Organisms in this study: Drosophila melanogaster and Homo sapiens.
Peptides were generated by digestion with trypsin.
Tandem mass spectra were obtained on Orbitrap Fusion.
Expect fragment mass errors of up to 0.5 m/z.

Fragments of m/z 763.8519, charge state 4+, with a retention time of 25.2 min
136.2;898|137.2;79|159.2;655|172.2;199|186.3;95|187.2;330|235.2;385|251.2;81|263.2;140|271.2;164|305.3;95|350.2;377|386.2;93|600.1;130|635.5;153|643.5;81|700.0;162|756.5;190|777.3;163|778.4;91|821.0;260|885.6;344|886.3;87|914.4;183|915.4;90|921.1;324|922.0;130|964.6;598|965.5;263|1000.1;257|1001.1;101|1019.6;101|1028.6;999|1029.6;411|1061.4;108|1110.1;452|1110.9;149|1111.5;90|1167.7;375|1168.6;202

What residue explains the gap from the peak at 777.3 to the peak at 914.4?
Gap of 137.1 observed, consistent with residue mass 137.1 for histidine (H).

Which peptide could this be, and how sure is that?
SVYVGNVDYGASAEELEAHFHGC[+57.0215]GTINR (high)

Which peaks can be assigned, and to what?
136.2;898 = imm. Y|137.2;79 = ?|159.2;655 = a2|172.2;199 = ?|186.3;95 = ?|187.2;330 = b2|235.2;385 = ?|251.2;81 = ?|263.2;140 = ?|271.2;164 = y2-H2O|305.3;95 = ?|350.2;377 = b3|386.2;93 = ?|600.1;130 = y10++|635.5;153 = y11++|643.5;81 = y17+++|700.0;162 = y12++|756.5;190 = y13++|777.3;163 = y7|778.4;91 = y7 isotope|821.0;260 = y14++|885.6;344 = y15++|886.3;87 = ?|914.4;183 = y8|915.4;90 = y8 isotope|921.1;324 = y16++|922.0;130 = ?|964.6;598 = y17++|965.5;263 = ?|1000.1;257 = y18++|1001.1;101 = ?|1019.6;101 = y19-H2O++|1028.6;999 = y19++|1029.6;411 = ?|1061.4;108 = y9|1110.1;452 = y20++|1110.9;149 = ?|1111.5;90 = ?|1167.7;375 = y21++|1168.6;202 = ?

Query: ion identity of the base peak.
Assignment for m/z 1028.6: y19++, i.e. the last 19 residues (GASAEELEAHFHGCGTINR), charge 2+.

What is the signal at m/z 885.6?
The ion at m/z 885.6 is y15++, corresponding to the last 15 residues (EELEAHFHGCGTINR), charge 2+.

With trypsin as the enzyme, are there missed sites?
The peptide contains none.

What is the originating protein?
Polyadenylate-binding protein 2 (Pabp2, Q7KNF2, Drosophila melanogaster), residues 97 to 124.